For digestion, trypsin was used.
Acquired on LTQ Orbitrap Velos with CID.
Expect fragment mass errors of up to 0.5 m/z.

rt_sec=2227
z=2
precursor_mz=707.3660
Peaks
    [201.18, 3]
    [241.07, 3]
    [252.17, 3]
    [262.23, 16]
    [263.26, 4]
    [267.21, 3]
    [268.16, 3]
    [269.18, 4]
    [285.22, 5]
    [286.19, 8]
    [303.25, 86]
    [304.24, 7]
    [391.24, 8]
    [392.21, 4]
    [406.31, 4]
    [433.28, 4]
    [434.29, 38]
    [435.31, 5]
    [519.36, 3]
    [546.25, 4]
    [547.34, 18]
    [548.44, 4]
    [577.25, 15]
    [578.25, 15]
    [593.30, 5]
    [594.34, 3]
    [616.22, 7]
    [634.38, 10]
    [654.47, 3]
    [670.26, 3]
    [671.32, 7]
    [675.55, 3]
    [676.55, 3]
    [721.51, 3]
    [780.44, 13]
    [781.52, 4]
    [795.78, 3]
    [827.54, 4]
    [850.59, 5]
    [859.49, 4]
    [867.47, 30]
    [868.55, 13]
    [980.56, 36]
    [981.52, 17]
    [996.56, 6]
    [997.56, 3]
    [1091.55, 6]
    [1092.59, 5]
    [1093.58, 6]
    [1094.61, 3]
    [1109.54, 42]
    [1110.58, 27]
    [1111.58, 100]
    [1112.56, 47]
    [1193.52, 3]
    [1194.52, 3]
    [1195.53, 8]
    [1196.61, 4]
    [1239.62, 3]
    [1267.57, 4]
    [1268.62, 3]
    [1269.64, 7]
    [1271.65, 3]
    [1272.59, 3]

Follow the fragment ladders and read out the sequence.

The precursor at m/z 707.3660, charge 2+, has a neutral mass of 1412.717 Da.

Series: y; read from: C-terminus; start: water plus a proton (19.018):
y2 303.25: +284.23 = possibly F + H, or H + M(+15.99), or Q + R (order not shown)
y4 546.25: +243.00 = possibly D + Q, or E + N, or G + W, or R + S (order not shown)
y6 780.44: +234.19 = possibly A + Y, or F + S, or H + P, or M(+15.99) + S (order not shown)
y7 867.47: +87.03 = S
y8 980.56: +113.09 = L/I
Taking the last y ion from MH+ leaves 433.16 = E with the terminal +304.21

b ions, from the N-terminus, starting at a proton (1.007):
b1 434.29: +433.28 = E with the terminal +304.21
b2 547.34: +113.05 = L/I
b3 634.38: +87.04 = S
b4 721.51: +87.13 = S
b5 868.55: +147.04 = F
b6 996.56: +128.01 = Q
b7 1111.58: +115.02 = D
b8 1239.62: +128.04 = Q
From: last b ion; to: whole peptide (MH+ - H2O); difference: 156.09 = R

Match = [+304.2054]-ELSSFQDQR, mass (calc.) = 1412.720 Da. Caveat: nothing in these steps tells L from I.

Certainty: very high, 99%
Annotation:
285.22,y2-H2O
286.19,y2-NH3
303.25,y2
406.31,a1
434.29,b1
435.31,b1 13C
519.36,a2
546.25,y4
547.34,b2
548.44,b2 13C
634.38,b3
721.51,b4
780.44,y6
781.52,y6 13C
850.59,b5-H2O
867.47,y7
868.55,b5
980.56,y8
981.52,y8 13C
996.56,b6
997.56,b6 13C
1093.58,b7-H2O
1111.58,b7
1112.56,b7 13C
1239.62,b8